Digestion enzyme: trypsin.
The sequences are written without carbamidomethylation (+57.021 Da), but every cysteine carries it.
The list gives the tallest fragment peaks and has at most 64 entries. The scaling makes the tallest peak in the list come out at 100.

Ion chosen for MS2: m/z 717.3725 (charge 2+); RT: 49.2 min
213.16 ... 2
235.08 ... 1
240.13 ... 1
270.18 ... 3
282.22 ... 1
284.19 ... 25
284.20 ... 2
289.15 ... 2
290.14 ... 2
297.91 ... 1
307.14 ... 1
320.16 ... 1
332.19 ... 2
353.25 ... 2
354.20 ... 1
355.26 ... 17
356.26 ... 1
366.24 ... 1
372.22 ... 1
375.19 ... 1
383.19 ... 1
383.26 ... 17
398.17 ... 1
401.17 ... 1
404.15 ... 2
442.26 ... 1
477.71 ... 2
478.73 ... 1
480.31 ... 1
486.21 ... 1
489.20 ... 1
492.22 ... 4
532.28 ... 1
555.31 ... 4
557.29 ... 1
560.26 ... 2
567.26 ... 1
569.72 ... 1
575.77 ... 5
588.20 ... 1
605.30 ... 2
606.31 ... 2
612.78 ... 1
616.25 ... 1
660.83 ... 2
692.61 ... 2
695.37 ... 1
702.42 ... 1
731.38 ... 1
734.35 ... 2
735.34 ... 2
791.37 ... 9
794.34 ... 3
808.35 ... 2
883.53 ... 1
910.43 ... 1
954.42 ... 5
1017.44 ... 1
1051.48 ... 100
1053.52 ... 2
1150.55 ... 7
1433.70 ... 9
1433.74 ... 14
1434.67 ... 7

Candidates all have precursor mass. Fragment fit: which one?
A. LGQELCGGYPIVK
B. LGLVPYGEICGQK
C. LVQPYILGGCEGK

Option: B; peptide: LGLVPYGEICGQK.

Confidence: secure
Peak identities:
ion	m/z
int LV	213.16
int GLV	270.18
b3	284.19
y3	332.19
a4	355.26
b4	383.26
y8^2+	477.71
b5	480.31
y4	492.22
int PYGEI	560.26
y10-NH3^2+	567.26
y10^2+	575.77
y5	605.30
y12^2+	660.83
y6	734.35
y7	791.37
y8	954.42
y9	1051.48
y10	1150.55